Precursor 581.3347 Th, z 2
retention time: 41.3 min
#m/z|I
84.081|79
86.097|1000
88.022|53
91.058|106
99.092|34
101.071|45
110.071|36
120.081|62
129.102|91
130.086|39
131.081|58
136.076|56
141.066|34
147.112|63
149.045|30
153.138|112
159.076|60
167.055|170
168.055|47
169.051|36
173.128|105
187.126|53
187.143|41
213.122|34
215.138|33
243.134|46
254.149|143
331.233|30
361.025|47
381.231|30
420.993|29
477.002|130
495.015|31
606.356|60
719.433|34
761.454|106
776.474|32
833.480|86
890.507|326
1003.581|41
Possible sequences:
1. GTIGGGIFQAIK (very strong)
Mods: none
Chemical formula: C53H88N14O15
Theoretical neutral mass: 1160.6554 Da
Error: -0.4 ppm
Bond coverage: 8 of 11
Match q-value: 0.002
Measured neutral mass: 1160.655 Da
Stretches of unproven order: G1-T2, F8-Q9, A10-I11
Identified fragments:
* 86.097 = immonium L/I
* 890.507 = y9+
* 254.149 = b3-H2O+
* 129.102 = y1-H2O+
* 833.480 = y8+
* 84.081 = immonium K-NH3
* 147.112 = y1+
* 120.081 = immonium F
* 606.356 = y5+
* 159.076 = b2+
* 131.081 = a2+
* 101.071 = immonium Q
* 1003.581 = y10+
* 187.143 = internal TI-CO
* 130.086 = y1-NH3+
* 141.066 = b2-H2O+
* 719.433 = y6+
* 215.138 = internal TI
* 776.474 = y7+
* 331.233 = y3+

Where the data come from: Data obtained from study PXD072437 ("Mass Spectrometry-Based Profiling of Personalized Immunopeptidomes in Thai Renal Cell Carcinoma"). The sample was taken from Homo sapiens. Immunopeptidomes of renal cell carcinoma tumours from 13 patients were profiled to find tumour-specific HLA class I ligands and neoantigens. Patient exome sequencing gave personalised protein databases. Peptides were identified by database search and de novo sequencing, and each tumour's peptides were fractionated and run as a fraction series. Sample details: material: kidney tumour tissue; clinical group: renal cell carcinoma; extract: HLA class I immunopeptides (W6/32 immunoprecipitation); fraction: 6. Enzyme: none (no digestion step). These spectra were measured on Q Exactive HF.